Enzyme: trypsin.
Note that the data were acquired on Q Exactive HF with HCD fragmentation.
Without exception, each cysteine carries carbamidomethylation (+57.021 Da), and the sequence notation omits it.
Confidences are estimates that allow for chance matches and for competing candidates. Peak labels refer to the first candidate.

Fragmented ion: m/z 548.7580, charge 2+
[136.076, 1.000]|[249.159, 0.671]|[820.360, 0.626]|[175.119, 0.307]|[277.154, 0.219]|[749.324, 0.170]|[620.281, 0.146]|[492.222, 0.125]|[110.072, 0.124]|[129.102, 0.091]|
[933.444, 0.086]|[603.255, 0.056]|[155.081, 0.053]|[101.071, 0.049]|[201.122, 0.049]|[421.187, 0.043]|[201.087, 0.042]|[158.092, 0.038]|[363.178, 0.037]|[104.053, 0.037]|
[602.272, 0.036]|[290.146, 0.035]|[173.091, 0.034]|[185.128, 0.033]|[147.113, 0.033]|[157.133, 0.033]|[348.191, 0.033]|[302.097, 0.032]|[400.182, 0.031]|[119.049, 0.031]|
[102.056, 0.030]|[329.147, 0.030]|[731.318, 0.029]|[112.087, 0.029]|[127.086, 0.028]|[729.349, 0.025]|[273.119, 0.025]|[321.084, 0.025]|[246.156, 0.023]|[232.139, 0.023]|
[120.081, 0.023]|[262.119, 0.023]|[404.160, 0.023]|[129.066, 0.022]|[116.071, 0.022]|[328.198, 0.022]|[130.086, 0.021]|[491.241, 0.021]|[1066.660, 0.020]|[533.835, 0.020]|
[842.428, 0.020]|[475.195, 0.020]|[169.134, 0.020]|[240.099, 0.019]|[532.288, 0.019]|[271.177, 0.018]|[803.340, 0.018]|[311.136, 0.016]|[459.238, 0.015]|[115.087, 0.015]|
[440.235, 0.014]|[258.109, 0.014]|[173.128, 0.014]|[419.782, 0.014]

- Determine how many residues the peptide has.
  Residues: 9.

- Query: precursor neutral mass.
  By the relation M = (m/z − 1.00728) × 2, M is 1095.501 Da.

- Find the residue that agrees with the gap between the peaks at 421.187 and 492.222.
  The step is 71.035; alanine (A) has residue mass 71.037 and matches it.

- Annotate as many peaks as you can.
  175.119 = y1, 290.146 = y2, 421.187 = y3, 492.222 = y4, 620.281 = y5, 749.324 = y6, 820.360 = y7, 933.444 = y8, 277.154 = b2, 348.191 = b3, 158.092 = y1-17, 273.119 = y2-17, 404.160 = y3-17, 475.195 = y4-17, 602.272 = y5-18, 603.255 = y5-17, 731.318 = y6-18, 803.340 = y7-17, 249.159 = a2, 157.133 = int LA-28, 173.091 = int AE-28, 185.128 = int LA, 201.087 = int AE, 240.099 = int EQ-18, 258.109 = int EQ, 311.136 = int AEQ-18, 329.147 = int AEQ, 400.182 = int AEQA, 101.071 = Imm-Q, 102.056 = Imm-E, 104.053 = Imm-M, 112.087 = Imm-R-17, 136.076 = Imm-Y

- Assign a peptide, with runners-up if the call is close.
  1) YLAEQAMDR (confidence 99%)

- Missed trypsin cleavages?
  No, none.